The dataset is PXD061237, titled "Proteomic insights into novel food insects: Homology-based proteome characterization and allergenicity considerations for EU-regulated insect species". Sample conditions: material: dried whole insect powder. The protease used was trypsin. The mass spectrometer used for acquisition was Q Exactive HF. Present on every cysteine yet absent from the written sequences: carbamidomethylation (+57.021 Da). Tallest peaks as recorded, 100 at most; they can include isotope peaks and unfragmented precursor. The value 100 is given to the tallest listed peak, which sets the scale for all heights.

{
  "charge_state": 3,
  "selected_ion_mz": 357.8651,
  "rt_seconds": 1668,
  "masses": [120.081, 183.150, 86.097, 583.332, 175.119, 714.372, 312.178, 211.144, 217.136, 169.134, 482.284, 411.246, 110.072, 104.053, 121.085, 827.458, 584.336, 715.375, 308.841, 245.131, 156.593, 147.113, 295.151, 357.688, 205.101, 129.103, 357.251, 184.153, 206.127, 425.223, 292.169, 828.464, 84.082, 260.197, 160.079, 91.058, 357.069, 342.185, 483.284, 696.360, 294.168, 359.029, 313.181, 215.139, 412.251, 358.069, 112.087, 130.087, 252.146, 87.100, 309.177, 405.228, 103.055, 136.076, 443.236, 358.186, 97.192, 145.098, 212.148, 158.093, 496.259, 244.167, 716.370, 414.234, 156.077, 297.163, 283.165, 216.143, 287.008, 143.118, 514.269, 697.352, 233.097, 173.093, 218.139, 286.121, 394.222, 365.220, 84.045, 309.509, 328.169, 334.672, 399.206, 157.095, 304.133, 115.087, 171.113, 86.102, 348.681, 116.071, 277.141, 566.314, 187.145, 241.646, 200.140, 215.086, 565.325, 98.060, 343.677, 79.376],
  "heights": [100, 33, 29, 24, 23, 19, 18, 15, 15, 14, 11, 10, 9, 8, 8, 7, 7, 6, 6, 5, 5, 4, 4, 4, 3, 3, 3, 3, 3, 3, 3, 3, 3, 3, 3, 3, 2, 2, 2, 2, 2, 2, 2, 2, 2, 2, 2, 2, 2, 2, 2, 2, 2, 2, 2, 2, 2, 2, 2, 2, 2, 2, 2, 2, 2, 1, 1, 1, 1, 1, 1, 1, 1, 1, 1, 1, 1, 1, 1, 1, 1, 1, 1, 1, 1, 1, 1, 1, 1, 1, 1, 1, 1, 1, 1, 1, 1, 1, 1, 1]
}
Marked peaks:
175.119 y_1
312.178 y_2
156.593 y_2++
411.246 y_3
206.127 y_3++
482.284 y_4
241.646 y_4++
583.332 y_5
292.169 y_5++
714.372 y_6
827.458 y_7
414.234 y_7++
308.841 y_8+++
245.131 b_2
158.093 y_1-NH3
294.168 y_2-H2O
295.151 y_2-NH3
394.222 y_3-NH3
565.325 y_5-H2O
283.165 y_5-H2O++
696.360 y_6-H2O
697.352 y_6-NH3
348.681 y_6-H2O++
405.228 y_7-H2O++
217.136 a_2
143.118 int AV-CO
145.098 int TA-CO
171.113 int AV
173.093 int TA
183.150 int PL-CO
205.101 int MT-CO
211.144 int PL
215.086 int MT-H2O
233.097 int MT
286.121 int MTA-H2O
304.133 int MTA
342.185 int PLM
443.236 int PLMT
514.269 int PLMTA
86.097 L/I immonium
104.053 M immonium
110.072 H immonium
112.087 R-NH3 immonium
120.081 F immonium
87.100 L/I immonium isotope
121.085 F immonium isotope
157.095 y_2++ isotope
184.153 int PL-CO isotope
212.148 int PL isotope
218.139 a_2 isotope
309.177 y_8+++ isotope
309.509 y_8+++ 2nd isotope
313.181 y_2 isotope
412.251 y_3 isotope
483.284 y_4 isotope
584.336 y_5 isotope
715.375 y_6 isotope
828.464 y_7 isotope
Peptide matches:
* FPLMTAVHR, near certain, 99%
PTMs: none
Molecular formula: C49H78N14O11S
Calculated mass: 1070.5695 Da
Precursor mass error: +3.7 ppm
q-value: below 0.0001
From protein: Glycerol-3-phosphate dehydrogenase [NAD(+)] (Gpdh, O96558)
Residues: 320-328